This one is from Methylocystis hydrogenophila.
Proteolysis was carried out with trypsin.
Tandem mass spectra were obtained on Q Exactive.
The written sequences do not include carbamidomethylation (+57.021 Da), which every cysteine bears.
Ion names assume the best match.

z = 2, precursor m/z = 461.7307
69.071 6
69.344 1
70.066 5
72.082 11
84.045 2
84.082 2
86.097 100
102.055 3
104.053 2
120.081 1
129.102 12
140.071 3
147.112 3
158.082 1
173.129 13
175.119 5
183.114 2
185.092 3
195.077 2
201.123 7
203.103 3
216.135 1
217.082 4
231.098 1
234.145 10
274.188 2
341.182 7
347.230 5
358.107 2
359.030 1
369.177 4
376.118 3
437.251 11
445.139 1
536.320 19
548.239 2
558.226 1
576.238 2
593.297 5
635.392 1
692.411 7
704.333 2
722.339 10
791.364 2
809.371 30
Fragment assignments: 147.112 y1; 234.145 y2; 347.230 y3; 593.297 y5; 722.339 y6; 809.371 y7; 201.123 b2; 576.238 b5; 129.102 y1-H2O; 216.135 y2-H2O; 704.333 y6-H2O; 791.364 y7-H2O; 183.114 b2-H2O; 558.226 b5-H2O; 173.129 a2; 548.239 a5; 217.082 internal-SE; 358.107 internal-EMD-H2O; 376.118 internal-EMD; 84.045 imm E-H2O; 84.082 imm K-NH3; 86.097 imm L/I; 102.055 imm E; 104.053 imm M
Leading candidate: ISEMDISK [near certain, 99%]
Cleavages seen: 6 of 7
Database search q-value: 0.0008
Source protein: DUF937 domain-containing protein (EHO51_15195, A0A3G8M9T5)
Neutral mass: 921.447 Da